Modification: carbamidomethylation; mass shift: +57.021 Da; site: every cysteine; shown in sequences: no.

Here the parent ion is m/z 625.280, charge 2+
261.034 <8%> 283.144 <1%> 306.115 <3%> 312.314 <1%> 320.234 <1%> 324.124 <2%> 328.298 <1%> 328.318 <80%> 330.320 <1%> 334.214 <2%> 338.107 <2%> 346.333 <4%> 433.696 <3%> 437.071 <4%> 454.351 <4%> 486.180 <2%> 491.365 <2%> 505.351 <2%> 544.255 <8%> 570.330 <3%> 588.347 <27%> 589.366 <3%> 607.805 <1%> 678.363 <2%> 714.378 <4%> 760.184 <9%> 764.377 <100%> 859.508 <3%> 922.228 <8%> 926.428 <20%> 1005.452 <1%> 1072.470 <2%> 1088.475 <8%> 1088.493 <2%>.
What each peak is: -
Assignment: unknown

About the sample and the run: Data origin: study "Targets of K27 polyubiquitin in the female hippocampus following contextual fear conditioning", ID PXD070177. organism=Rattus norvegicus. Sample conditions: strain: Sprague-Dawley; material: dorsal hippocampus CA1; extract: K27 polyubiquitin immunoprecipitation; sex: female. Digestion enzyme: trypsin. The instrument was Bruker Daltonics timsTOF series.